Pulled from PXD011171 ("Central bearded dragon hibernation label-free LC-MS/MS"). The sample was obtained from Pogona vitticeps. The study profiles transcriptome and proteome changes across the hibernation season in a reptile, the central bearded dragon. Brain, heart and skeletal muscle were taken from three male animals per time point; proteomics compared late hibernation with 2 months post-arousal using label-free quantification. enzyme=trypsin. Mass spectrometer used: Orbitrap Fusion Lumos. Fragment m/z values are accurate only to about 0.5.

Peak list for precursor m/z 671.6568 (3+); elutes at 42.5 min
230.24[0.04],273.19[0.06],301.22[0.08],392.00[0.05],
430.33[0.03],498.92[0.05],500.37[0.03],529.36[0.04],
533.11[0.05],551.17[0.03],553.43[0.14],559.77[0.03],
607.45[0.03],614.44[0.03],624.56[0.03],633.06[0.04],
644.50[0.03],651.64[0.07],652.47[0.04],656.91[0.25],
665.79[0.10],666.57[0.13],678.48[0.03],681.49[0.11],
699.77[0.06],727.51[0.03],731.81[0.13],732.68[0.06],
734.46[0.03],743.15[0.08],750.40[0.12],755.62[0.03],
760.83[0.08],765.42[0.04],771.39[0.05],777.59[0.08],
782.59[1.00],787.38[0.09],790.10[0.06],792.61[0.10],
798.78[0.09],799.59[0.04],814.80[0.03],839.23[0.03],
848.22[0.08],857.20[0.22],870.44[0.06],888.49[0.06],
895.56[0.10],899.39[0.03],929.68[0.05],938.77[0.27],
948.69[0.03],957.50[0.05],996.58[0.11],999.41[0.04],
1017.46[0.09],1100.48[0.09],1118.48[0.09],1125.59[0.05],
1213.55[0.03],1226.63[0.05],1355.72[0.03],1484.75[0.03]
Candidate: HYEVEETETITKSYQR (confidence 0.99)
Molecular formula: C87H133N23O32 | Calculated monoisotopic mass: 2011.9487 Da | Error: -0.1 ppm | From protein: Caldesmon isoform X1 (CALD1, A0A6J0V6C4) | Position in protein: 160-175
Fragment ions:
ion	m/z
a2	273.19
b2	301.22
b3	430.33
y8++	498.92
b8-H2O++	500.37
b4	529.36
y4	553.43
b9++	559.77
b10-H2O++	607.45
p-H2O+++	665.79
y11++	678.48
y5	681.49
y12++	743.15
y6	782.59
b6	787.38
y13++	792.61
y14++	857.20
b7-H2O	870.44
b7	888.49
y7	895.56
y15++	938.77
y8	996.58
b8-H2O	999.41
b8	1017.46
b9-H2O	1100.48
b9	1118.48
y9	1125.59
b10-H2O	1213.55
y10	1226.63
y11	1355.72
y12	1484.75